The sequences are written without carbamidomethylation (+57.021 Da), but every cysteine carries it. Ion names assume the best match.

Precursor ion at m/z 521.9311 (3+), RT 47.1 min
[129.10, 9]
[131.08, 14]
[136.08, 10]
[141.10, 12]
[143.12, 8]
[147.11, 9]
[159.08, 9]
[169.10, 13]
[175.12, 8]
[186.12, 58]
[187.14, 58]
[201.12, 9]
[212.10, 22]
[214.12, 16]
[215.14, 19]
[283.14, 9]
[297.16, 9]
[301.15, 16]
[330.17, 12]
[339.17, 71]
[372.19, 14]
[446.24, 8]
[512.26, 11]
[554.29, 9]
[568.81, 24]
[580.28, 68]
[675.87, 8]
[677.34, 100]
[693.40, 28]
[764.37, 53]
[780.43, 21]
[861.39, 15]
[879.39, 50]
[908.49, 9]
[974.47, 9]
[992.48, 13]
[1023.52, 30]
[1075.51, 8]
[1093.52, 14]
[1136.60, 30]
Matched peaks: y1 at 175.12 | y5 at 580.28 | y6 at 677.34 | y6^2 at 339.17 | y7 at 764.37 | y8 at 879.39 | y9 at 992.48 | y10 at 1093.52 | b2 at 159.08 | b4 at 301.15 | b5 at 372.19 | y8-H2O at 861.39 | y9-H2O at 974.47 | y10-H2O at 1075.51 | b3-H2O at 212.10 | b4-H2O at 283.14 | b7-H2O at 554.29 | b12-H2O at 1023.52 | a2 at 131.08 | int TL-CO at 187.14 | int VT at 201.12 | int TL at 215.14 | int TLD at 330.17 | imm Y at 136.08
Matches: {"ASAAAVTLDSPGANYR": "99%"}
Modifications: none; Molecular formula: C66H106N20O24; Matched intensity: 70%; From protein: K(+) efflux antiporter 2 (KIW84_045189, A0A9D4XHX9); Position in protein: 1046-1061; Organism: Pisum sativum; Neutral mass: 1562.771 Da; Order taken from the database: A1-S2, G12-Y15
Probably mixed in: NVTILDQSPHQLAK [z=3] - y1 at 147.11 | b2 at 214.12 | y6 at 693.40 | y7 at 780.43 | y8 at 908.49 | y10 at 1136.60

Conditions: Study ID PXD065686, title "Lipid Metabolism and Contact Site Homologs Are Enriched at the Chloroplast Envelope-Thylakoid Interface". The sample material stems from Lathyrus oleraceus. Sample conditions: material: chloroplast membrane fraction; extract: sucrose gradient membrane fraction, in-gel tryptic digest. Digestion: trypsin. MS/MS acquired on Orbitrap Eclipse.